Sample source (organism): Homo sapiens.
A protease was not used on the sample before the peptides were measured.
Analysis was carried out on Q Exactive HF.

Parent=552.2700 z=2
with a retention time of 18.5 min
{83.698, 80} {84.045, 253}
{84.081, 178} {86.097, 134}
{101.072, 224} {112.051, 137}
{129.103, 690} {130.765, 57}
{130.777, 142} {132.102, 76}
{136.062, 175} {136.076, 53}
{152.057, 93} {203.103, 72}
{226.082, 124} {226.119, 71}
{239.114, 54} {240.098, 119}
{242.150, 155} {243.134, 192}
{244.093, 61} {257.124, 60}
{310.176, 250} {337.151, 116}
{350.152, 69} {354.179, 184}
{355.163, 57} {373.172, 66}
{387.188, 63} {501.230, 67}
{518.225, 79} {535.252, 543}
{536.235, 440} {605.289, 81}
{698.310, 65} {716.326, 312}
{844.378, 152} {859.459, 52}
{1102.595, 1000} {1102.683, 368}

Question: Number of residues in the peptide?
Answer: The peptide is 9 residues long.

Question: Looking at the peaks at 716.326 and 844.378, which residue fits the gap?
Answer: The step is 128.052; glutamine (Q) has residue mass 128.059 and matches it.

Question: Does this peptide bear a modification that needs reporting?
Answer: No, nothing to report.

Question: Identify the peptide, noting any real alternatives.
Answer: KEENSQQQL
Confidence in the match: secure

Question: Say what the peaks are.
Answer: 132.102 is y1 +L, 387.188 is b3 +KEE, 501.230 is b4 +N, 716.326 is b6 +SQ, 844.378 is b7 +Q, 242.150 is y2-18, 243.134 is y2-17, 698.310 is b6-18, 350.152 is b6-17^2, 84.045 is immonium E-18, 84.081 is immonium K-17, 86.097 is immonium L/I, 101.072 is immonium Q

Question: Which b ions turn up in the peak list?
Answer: b3, b4, b6 and b7.

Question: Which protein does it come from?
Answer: Centrosomal protein of 112 kDa (CEP112, Q8N8E3), residues 832 to 840.